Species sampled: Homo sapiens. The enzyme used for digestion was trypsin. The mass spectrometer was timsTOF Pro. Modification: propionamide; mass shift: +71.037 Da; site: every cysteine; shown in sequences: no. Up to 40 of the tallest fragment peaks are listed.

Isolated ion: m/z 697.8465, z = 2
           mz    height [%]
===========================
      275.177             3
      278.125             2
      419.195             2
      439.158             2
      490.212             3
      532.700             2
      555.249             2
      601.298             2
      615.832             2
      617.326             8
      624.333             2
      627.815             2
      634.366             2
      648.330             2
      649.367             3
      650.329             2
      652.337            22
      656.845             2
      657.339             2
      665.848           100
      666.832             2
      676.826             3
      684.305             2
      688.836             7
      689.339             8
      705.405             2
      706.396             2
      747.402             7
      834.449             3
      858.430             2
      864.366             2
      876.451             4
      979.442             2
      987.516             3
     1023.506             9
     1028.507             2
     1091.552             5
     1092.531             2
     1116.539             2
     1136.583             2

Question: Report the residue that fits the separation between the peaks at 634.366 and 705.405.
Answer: The gap is 71.039, which matches alanine (A), residue mass 71.037.

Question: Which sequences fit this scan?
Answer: M(ox)RGEAEAFAIGAR
Match probability: 99%
Lower-ranked matches: -

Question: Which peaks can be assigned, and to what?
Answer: 490.212 = b4, 624.333 = y12^2+, 634.366 = y6, 665.848 = prec-CH4SO^2+, 688.836 = prec-H2O^2+, 689.339 = prec-NH3^2+, 705.405 = y7, 834.449 = y8, 979.442 = b9, 1091.552 = y11, 1092.531 = b10

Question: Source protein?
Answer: Flotillin-1 (FLOT1, O75955), residues 318 to 330.

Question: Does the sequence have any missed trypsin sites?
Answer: 1, after R2.

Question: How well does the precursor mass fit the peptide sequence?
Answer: We calculate m/z 697.8459, so the error is +0.9 ppm.

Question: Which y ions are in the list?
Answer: y6, y7, y8, y11 and y12.